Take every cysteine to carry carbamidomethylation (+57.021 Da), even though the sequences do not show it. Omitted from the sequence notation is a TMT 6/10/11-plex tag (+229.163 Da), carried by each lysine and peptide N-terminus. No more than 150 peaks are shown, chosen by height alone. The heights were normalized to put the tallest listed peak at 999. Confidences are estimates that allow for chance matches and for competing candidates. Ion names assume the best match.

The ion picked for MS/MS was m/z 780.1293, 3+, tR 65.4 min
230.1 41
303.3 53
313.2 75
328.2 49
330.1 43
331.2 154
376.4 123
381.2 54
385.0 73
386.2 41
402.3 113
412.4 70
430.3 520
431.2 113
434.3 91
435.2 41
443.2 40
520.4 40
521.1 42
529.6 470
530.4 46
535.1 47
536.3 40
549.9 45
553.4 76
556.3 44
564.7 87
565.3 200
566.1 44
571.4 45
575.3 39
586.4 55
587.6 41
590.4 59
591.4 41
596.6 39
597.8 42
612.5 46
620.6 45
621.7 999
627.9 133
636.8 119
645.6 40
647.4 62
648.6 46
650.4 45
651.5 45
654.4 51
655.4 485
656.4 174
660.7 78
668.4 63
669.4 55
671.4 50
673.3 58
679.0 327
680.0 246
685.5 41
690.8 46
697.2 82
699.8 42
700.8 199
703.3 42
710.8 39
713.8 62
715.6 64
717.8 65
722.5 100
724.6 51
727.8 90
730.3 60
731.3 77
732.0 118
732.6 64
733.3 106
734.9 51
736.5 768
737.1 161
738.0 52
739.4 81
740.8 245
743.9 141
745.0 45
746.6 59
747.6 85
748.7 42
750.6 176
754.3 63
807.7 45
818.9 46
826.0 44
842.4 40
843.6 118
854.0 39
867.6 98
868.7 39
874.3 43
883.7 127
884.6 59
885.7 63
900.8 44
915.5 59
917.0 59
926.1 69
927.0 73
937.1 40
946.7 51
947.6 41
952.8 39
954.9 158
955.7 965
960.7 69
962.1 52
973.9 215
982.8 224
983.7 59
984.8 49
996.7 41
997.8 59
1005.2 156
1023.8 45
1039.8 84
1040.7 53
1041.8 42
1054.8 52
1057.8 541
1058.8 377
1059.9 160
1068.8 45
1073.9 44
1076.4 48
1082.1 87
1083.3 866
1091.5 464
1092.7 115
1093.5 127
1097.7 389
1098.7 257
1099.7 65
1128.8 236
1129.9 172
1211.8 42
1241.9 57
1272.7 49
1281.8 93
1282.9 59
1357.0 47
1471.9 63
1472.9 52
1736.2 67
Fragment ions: 647.4: y3 +KDR, 960.7: y6 +TVL, 1057.8: y7 +P, 529.6: y7^2+, 1128.8: y8 +A, 565.3: y8^2+, 1241.9: y9 +I, 621.7: y9^2+, 1357.0: y10 +D, 679.0: y10^2+, 1471.9: y11 +D, 736.5: y11^2+, 331.2: b1 +T, 430.3: b2 +V, 655.4: b4 +PQ, 867.6: b6 +LV, 982.8: b7 +D, 1097.7: b8 +D, 1281.8: b10 +IA, 740.8: b12^2+ +PT, 1039.8: y7-H2O, 412.4: b2-H2O, 750.6: b5-H2O, 402.3: a2, 431.2: b2 13C, 656.4: b4 13C, 868.7: b6 13C, 983.7: b7 13C, 1058.8: y7 13C, 1098.7: b8 13C, 1129.9: y8 13C, 1282.9: b10 13C, 1472.9: y11 13C
Ranking:
* TVPQLVDDIAPTVLKDR | 99%
PTMs: only the fixed ones
Calculated mass: 2337.3673 Da
Mass error: -0.5 ppm
Explained intensity: 44%
Cleavages seen: 11 of 16
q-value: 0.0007
Taxon: Pelagomonas calceolata
Observed mass: 2337.366 Da

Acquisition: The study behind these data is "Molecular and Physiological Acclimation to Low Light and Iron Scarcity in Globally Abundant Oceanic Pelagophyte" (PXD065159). Organism(s): Pelagomonas calceolata. The sample: strain: CCMP1756; material: cells; medium: Aquil synthetic seawater; mixed conditions: iron replete, deplete and resupply at high and low light, day and night, plus pooled reference; fraction: 3. The digestion used trypsin. Spectra from LTQ Orbitrap Velos, fragmentation method CID. Fragment m/z values are accurate only to about 0.5.